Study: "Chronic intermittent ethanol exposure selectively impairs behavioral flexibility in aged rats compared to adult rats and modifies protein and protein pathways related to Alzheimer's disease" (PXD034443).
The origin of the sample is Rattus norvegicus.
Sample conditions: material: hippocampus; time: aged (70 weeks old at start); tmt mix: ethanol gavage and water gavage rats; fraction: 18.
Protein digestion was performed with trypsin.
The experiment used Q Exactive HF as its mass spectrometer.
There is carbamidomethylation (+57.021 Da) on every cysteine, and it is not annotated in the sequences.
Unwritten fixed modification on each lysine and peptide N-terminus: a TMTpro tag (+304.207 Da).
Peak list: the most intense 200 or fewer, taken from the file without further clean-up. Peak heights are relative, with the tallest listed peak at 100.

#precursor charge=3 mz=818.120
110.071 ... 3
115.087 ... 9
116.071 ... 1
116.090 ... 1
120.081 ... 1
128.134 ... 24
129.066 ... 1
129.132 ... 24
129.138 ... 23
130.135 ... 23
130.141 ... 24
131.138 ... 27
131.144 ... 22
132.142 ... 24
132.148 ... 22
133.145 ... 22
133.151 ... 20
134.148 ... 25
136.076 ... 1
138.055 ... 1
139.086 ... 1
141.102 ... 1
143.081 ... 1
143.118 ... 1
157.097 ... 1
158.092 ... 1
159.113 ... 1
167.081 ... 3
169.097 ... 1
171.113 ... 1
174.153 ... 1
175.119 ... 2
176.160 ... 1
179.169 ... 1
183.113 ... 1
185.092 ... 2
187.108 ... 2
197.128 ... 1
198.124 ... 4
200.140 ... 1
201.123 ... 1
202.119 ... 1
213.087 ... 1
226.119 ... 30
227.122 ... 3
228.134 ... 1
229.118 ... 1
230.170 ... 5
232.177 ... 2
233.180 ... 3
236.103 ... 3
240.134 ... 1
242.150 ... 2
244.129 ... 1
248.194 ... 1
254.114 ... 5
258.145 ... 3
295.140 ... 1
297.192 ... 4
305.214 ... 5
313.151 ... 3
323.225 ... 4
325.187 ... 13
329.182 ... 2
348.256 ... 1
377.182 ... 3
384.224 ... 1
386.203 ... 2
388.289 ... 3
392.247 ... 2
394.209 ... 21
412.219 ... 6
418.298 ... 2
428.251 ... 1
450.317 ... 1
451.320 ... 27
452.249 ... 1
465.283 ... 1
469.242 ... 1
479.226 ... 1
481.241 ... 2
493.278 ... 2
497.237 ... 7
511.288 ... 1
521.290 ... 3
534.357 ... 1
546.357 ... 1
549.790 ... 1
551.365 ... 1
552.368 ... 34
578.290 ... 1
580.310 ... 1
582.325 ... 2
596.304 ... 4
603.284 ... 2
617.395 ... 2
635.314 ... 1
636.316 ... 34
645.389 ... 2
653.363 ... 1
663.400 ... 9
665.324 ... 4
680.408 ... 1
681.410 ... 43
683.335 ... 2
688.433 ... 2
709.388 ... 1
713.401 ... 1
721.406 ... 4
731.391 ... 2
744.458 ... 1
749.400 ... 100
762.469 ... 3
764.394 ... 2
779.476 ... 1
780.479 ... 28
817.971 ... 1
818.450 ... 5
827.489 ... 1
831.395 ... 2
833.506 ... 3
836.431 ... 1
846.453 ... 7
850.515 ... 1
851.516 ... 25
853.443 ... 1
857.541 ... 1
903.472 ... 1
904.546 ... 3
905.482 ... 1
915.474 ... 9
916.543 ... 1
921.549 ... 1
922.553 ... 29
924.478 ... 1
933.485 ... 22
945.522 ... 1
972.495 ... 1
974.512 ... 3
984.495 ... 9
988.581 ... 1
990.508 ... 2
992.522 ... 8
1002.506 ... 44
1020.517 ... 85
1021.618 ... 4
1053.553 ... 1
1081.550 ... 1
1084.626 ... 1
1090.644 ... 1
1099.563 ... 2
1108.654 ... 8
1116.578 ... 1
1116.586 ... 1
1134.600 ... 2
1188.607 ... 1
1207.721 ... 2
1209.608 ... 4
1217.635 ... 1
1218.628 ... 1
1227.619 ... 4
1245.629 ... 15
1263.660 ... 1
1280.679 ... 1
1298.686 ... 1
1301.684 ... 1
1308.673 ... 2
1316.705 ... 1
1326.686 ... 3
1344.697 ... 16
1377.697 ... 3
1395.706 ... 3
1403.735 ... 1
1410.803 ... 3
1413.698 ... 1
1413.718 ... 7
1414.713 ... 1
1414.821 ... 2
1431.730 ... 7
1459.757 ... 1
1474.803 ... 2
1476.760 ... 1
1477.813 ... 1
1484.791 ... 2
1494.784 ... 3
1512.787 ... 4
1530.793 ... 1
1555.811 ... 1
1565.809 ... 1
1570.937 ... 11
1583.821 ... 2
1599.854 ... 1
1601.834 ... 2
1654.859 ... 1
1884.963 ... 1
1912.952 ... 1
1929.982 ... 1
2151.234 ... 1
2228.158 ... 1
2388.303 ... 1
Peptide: SEDLPSSPQVSVAAVETK
Conf.: 99%
Intensity explained: 84%
Species: Rattus norvegicus
Measured neutral mass: 2451.338 Da
Residues whose order the peaks leave open: P8-Q9
Peak identities:
ion	m/z
int(AA-CO)	115.087
int(AA-CO) M+1	116.090
tag reporter	128.134
tag reporter	129.132
tag reporter	129.138
tag reporter	130.135
tag reporter	130.141
tag reporter	131.138
tag reporter	131.144
tag reporter	132.142
tag reporter	132.148
tag reporter	133.145
tag reporter	133.151
tag reporter	134.148
int(AA)	143.081
int(VA-CO)	143.118
int(PS-CO)	157.097
int(VS-CO)	159.113
int(PS-H2O)	167.081
int(VS-H2O)	169.097
int(VA)	171.113
int(PS)	185.092
int(VS)	187.108
int(PQ-CO)	198.124
int(QV-CO)	200.140
int(DL-CO)	201.123
int(PQ)	226.119
int(PQ) M+1	227.122
int(QV)	228.134
int(DL)	229.118
int(SVA-H2O)	240.134
int(VAA)	242.150
int(SVA)	258.145
int(SPQ-H2O)	295.140
whole tag	305.214
int(SPQ)	313.151
int(PQV)	325.187
int(SVAA)	329.182
b1	392.247
int(SPQV)	412.219
y1	451.320
int(PSSPQ)	497.237
int(PQVSV)	511.288
b2	521.290
y2-H2O	534.357
y2	552.368
int(PQVSVA)	582.325
int(PSSPQV)	596.304
b3	636.316
y3-H2O	663.400
y3	681.410
a4	721.406
b4-H2O	731.391
b4	749.400
y4-H2O	762.469
y4	780.479
y5-H2O	833.506
b5	846.453
y5	851.516
y6-H2O	904.546
b6-H2O	915.474
y6	922.553
b6	933.485
a7	992.522
b7-H2O	1002.506
b7	1020.517
y7	1021.618
y8-H2O	1090.644
b8-H2O	1099.563
y8	1108.654
y9	1207.721
a9	1217.635
a9 M+1	1218.628
b9-H2O	1227.619
b9	1245.629
a10	1316.705
b10-H2O	1326.686
b10	1344.697
a11	1403.735
b11-H2O	1413.718
b11-H2O M+1	1414.713
y11-H2O	1414.821
b11	1431.730
b12-H2O	1512.787
b12	1530.793
b13-H2O	1583.821
b13	1601.834
b14-H2O	1654.859